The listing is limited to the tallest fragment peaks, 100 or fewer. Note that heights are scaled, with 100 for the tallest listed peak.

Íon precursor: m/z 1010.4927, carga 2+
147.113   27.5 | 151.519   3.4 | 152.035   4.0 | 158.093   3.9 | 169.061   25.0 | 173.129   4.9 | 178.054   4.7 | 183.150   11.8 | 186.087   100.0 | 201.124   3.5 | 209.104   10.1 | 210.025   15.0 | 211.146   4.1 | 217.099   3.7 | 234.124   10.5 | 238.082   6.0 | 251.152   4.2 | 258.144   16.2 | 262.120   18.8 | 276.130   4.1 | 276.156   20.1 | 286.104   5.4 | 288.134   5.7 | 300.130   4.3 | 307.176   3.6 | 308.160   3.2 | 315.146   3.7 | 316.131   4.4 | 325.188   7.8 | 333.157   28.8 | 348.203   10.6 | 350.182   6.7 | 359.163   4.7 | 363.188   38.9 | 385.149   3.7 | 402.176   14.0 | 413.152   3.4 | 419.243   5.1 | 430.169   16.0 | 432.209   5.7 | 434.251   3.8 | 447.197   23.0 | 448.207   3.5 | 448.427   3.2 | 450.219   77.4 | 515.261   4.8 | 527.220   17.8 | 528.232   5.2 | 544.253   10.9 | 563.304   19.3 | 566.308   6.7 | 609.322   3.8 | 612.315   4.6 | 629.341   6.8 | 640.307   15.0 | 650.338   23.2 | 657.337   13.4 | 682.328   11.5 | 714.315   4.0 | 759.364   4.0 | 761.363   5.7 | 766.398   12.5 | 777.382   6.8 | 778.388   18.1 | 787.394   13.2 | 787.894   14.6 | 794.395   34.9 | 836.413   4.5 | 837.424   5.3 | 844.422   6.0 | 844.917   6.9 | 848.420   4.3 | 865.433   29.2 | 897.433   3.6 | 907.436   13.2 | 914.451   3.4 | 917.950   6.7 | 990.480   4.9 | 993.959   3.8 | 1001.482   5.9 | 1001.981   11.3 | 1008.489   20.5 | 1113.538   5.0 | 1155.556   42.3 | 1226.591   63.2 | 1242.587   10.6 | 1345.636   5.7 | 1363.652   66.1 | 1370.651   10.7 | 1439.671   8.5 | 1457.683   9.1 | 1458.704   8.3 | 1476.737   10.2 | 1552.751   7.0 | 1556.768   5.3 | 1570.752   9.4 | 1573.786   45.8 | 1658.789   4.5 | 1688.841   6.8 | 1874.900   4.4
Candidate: GQFNPIHAFTEQSISSEK
P(correct): 0.99
PTMs: none
Elemental formula: C89H134N24O30
Monoisotopic mass: 2018.9698 Da
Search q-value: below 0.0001
Order taken from the database: G1-Q2
Annotation: 147.11 y1, 158.09 a2, 169.06 b2-NH3, 173.13 int(SI-CO), 183.15 int(PI-CO), 186.09 b2, 201.12 int(SI), 209.10 int(HA), 211.15 int(PI), 234.12 int(FN-CO), 251.15 int(IH), 258.14 y2-H2O, 262.12 int(FN), 276.16 y2, 315.15 b3-H2O, 316.13 b3-NH3, 325.19 int(NPI), 333.16 b3, 348.20 int(PIH), 363.19 y3, 419.24 int(PIHA), 430.17 b4-NH3, 432.21 y4-H2O, 447.20 b4, 450.22 y4, 527.22 b5-NH3, 544.25 b5, 563.30 y5, 566.31 int(PIHAF), 629.34 a6, 640.31 b6-NH3, 650.34 y6, 657.34 b6, 682.33 y12^2+, 761.36 y7-NH3, 766.40 a7, 778.39 y7, 787.39 y14^2+, 787.89 y14^2+ isotope, 794.40 b7, 844.42 y15^2+, 844.92 y15^2+ isotope, 865.43 b8, 907.44 y8, 917.95 y16^2+, 990.48 y9-H2O, 1001.48 precursor-H2O^2+, 1001.98 precursor-NH3^2+, 1008.49 y9, 1113.54 b10, 1155.56 y10, 1226.59 y11, 1242.59 b11, 1345.64 y12-H2O, 1363.65 y12, 1370.65 b12, 1439.67 b13-H2O, 1457.68 b13, 1476.74 y13, 1552.75 b14-H2O, 1556.77 y14-NH3, 1570.75 b14, 1573.79 y14

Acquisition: Species in the dataset: Leishmania tarentolae and Trypanosoma cruzi cruzi. Enzyme used for proteolysis: trypsin. Spectra from Q Exactive, fragmentation method HCD.